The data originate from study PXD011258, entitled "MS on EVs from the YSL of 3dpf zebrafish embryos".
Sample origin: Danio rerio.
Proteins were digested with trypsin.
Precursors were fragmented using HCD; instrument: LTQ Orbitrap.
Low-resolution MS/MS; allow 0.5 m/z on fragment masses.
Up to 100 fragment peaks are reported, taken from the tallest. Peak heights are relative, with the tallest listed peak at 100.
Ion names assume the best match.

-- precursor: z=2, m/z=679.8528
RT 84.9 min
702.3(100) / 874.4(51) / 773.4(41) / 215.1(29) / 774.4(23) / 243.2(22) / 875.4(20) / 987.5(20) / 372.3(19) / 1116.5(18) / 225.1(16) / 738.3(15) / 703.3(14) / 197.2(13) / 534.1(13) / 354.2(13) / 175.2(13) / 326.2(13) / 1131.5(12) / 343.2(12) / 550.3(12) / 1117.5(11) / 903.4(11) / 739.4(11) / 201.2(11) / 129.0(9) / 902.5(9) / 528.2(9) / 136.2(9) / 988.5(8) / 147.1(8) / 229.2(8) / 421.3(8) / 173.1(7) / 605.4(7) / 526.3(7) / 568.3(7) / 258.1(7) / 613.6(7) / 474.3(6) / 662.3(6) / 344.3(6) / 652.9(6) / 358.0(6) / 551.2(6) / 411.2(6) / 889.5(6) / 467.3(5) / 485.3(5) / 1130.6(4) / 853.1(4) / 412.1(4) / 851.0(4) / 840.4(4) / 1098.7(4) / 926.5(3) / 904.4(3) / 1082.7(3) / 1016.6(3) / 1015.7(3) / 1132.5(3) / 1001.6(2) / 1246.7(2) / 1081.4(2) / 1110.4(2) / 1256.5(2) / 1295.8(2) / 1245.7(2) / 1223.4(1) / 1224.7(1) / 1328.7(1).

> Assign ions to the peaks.
215.1: a2
225.1: b2-H2O
229.2: y2
243.2: b2
326.2: y3-H2O
354.2: b3-H2O
372.3: b3
467.3: b4-H2O
485.3: b4
738.3: b6-NH3
874.4: y7
875.4: y7 13C
902.5: b7
987.5: y8
988.5: y8 13C
1098.7: y9-H2O
1116.5: y9
1117.5: y9 13C
1130.6: b9

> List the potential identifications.
* ELEIRNM[Oxidation]LDLP	0.99

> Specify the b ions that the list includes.
b2, b3, b4, b7 and b9.

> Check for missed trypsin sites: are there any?
1, C-terminal to R5.

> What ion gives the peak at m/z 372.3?
The ion b3 gives the peak at m/z 372.3; it corresponds to the first 3 residues (ELE), charge 1+.

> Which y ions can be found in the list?
y2, y7, y8 and y9.